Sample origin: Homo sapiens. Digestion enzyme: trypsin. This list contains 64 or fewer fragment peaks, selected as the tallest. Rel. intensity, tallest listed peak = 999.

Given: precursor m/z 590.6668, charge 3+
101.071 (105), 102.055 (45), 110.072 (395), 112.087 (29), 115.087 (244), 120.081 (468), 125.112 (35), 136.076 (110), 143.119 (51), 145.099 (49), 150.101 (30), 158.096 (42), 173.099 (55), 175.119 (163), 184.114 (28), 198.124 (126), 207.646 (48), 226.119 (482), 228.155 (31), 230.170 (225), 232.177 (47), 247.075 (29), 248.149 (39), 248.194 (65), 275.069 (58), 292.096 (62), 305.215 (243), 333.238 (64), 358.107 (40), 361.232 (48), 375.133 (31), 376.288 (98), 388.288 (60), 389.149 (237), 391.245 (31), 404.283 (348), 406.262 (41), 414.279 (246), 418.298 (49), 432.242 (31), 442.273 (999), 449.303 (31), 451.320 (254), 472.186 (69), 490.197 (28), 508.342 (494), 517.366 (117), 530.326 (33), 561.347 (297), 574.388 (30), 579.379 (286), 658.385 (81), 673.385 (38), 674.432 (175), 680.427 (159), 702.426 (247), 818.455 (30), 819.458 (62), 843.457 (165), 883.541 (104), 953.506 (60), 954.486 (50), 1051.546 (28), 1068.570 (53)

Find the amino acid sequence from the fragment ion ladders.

Precursor m/z 590.6668 at 3+ works out to 1768.979 Da neutral mass.

The y ions, taken from the C-terminus, build up from water plus a proton (19.018):
y1 451.320: +432.302 = K(+304.21)
y2 508.342: +57.022 = G
y3 579.379: +71.037 = A
y4 680.427: +101.048 = T
y5 843.457: +163.030 = M(+31.99)
y7 1068.570: +225.113 = tentatively P + Q, order unknown
What is left from the last y ion to MH+: 701.42 = a gap (residues unknown)

The b ladder begins at 1.007 (a proton) and is read from the N-terminus:
b1 442.273: +441.266 = H with the terminal +304.21
b3 702.426: +260.153 = tentatively F + L/I, order unknown

Result: (tmtpro)-H(260.153 Da)(225.113 Da)M(diox)TAGK(tmtpro), incomplete where a mass is shown.

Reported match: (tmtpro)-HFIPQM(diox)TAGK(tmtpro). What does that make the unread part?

260.153 = FI (calculated 260.152)
225.113 = PQ (calculated 225.111)
The whole peptide comes to 1768.979 Da, against 1768.979 measured.

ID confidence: probable, 90%
Interpreted peaks:
442.27: b1
508.34: y2
226.12: int(PQ)
120.08: imm F
110.07: imm H
561.35: a2
579.38: y3
451.32: y1
702.43: b3
414.28: a1
305.22: intact tag
389.15: int(PQM(diox))
674.43: a3
843.46: y5
680.43: y4
198.12: int(PQ-CO)
101.07: imm Q
292.10: int(QM(diox))
953.51: y6-H2O
1068.57: y7
954.49: y6-NH3
1051.55: y7-NH3
490.20: int(PQM(diox)T)